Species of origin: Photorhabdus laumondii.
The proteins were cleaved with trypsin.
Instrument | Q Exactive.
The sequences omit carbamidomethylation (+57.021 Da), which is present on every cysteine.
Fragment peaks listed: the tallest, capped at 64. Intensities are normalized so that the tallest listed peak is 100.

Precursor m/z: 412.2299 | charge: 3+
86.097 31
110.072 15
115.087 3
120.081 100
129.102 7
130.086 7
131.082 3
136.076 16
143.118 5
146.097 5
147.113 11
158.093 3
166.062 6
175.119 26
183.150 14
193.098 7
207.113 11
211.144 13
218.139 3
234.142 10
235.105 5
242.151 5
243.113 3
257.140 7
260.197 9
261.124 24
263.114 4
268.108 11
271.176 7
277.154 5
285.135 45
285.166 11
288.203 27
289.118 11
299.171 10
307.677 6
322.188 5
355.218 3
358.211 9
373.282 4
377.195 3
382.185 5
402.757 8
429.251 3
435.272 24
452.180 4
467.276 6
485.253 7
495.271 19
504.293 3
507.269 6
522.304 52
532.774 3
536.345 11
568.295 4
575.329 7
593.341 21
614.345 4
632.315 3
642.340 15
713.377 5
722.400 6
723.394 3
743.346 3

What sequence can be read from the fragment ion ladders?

The 3+ precursor at m/z 412.2299 corresponds to a neutral mass of 1233.668 Da.

The y-ion series, read from the C-terminus, with a start of 19.018 (water plus a proton):
y1 175.119: +156.101 = R
y2 288.203: +113.084 = L/I
y3 435.272: +147.069 = F
y4 522.304: +87.032 = S
y5 593.341: +71.037 = A
From the last y ion to the intact peptide (MH+): 641.33 = an open gap

Stepping through the b ions from the N-terminus, beginning from a proton (1.007):
b2 285.135: +284.128 = a gap (could be F + H, in either order)
b3 382.185: +97.050 = P
b4 495.271: +113.086 = L/I
b5 642.340: +147.069 = F
b6 713.377: +71.037 = A

The steps fix [gap 284.128]PLFASFLR, where a mass stands for residues that they leave open. Each L may be isoleucine.

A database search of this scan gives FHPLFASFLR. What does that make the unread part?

FH weighs 284.127, for the gap of 284.128.
Peptide mass: 1233.666 Da (calculated).

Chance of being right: 99%
Interpreted peaks:
m/z 86.10: imm L/I
m/z 110.07: imm H
m/z 120.08: imm F
m/z 158.09: y1-NH3
m/z 175.12: y1
m/z 183.15: int. PL-CO
m/z 207.11: int. SF-CO
m/z 211.14: int. PL
m/z 218.14: y3^2+
m/z 235.11: int. SF
m/z 257.14: a2
m/z 271.18: y2-NH3
m/z 285.14: b2
m/z 285.17: y7^3+
m/z 288.20: y2
m/z 358.21: int. PLF
m/z 382.19: b3
m/z 429.25: int. PLFA
m/z 435.27: y3
m/z 467.28: a4
m/z 495.27: b4
m/z 504.29: y4-H2O
m/z 522.30: y4
m/z 575.33: y5-H2O
m/z 593.34: y5
m/z 614.35: a5
m/z 642.34: b5
m/z 713.38: b6
m/z 722.40: y6-H2O
m/z 723.39: y6-H2O isotope